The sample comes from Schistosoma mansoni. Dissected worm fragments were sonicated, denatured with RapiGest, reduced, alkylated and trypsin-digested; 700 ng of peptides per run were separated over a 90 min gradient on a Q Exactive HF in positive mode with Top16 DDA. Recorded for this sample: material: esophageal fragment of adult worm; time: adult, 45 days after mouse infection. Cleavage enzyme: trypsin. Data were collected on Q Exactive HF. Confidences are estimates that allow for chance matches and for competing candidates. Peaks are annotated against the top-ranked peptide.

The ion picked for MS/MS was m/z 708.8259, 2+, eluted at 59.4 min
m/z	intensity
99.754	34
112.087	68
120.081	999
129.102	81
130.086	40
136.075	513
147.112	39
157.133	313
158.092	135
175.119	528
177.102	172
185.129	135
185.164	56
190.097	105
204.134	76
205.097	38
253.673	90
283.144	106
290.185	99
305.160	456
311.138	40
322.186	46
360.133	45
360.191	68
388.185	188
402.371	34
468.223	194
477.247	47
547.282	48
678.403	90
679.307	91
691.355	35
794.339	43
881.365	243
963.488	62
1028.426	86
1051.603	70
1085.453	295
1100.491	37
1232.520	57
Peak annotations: 120.081 is F immonium, 129.102 is y1-H2O+, 130.086 is y1-NH3+, 147.112 is y1+, 157.133 is a2+, 177.102 is internal FG-CO, 185.129 is b2+, 204.134 is y2+, 205.097 is internal FG, 477.247 is y4+, 679.307 is y6+, 794.339 is y7+, 881.365 is y8+, 1028.426 is y9+, 1085.453 is y10+, 1232.520 is y11+
Rank 1: AIFGFSDSDC[Carbamidomethyl]IGK
Match probability: 0.99
PTMs: carbamidomethylation on C10; Theoretical neutral mass: 1415.6391 Da; Intensity explained: 47%; Source protein: Tryptophan--tRNA ligase, cytoplasmic (G4VC69); Species: Schistosoma mansoni